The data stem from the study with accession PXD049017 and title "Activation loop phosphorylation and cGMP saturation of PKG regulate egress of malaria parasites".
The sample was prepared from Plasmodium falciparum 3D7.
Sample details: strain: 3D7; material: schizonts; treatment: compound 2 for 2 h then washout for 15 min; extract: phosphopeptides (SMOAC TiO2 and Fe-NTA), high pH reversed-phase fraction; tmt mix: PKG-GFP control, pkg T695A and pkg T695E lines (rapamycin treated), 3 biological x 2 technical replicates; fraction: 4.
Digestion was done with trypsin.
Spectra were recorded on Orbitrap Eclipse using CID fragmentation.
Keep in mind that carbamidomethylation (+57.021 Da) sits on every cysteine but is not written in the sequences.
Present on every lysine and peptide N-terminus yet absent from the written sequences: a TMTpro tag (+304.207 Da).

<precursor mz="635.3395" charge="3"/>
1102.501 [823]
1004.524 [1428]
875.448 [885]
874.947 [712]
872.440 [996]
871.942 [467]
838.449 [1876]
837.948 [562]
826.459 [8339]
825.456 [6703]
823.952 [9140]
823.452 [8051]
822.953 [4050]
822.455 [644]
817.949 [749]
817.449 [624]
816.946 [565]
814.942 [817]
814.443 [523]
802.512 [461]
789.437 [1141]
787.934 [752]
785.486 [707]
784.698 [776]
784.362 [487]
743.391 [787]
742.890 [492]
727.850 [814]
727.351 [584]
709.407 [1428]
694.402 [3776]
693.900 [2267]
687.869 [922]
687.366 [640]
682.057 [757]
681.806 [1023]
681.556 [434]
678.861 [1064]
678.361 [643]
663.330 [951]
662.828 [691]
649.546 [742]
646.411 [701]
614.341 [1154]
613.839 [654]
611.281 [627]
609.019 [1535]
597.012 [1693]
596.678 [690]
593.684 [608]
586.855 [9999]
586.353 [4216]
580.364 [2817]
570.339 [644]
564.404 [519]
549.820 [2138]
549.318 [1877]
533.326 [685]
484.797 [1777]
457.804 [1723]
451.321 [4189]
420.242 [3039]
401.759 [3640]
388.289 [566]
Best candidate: DIIRPS(ph)EEEK
Confidence: high
Competing matches: none found
Chemical formula: C67[13C]14H137N16[15N]4O29P
Precursor mass error: +0.9 ppm
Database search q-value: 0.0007
Source protein: ubiquitinyl hydrolase 1 (PF3D7_1408700, Q8IM09)
Position in protein: 1366-1375
Neutral mass: 1902.997 Da
Order not fixed by the main ion series: P5-S6
Annotated peaks:
| m/z | ion |
|---|---|
| 451.321 | y1 |
| 580.364 | y2 |
| 709.407 | y3 |
| 838.449 | y4 |
| 1102.501 | y6 |
| 742.890 | y9++ |
| 420.242 | b1 |
| 533.326 | b2 |
| 646.411 | b3 |
| 802.512 | b4 |
| 401.759 | b4++ |
| 662.828 | b8++ |
| 727.351 | b9++ |
| 1004.524 | y6-H3PO4 |
| 693.900 | y9-H3PO4++ |
| 785.486 | b4-NH3 |
| 484.797 | b6-H3PO4++ |
| 549.318 | b7-H3PO4++ |
| 613.839 | b8-H3PO4++ |
| 678.361 | b9-H3PO4++ |
| 549.820 | b7-H3PO4++ isotope |
| 663.330 | b8++ isotope |
| 678.861 | b9-H3PO4++ isotope |
| 694.402 | y9-H3PO4++ isotope |
| 727.850 | b9++ isotope |
| 743.391 | y9++ isotope |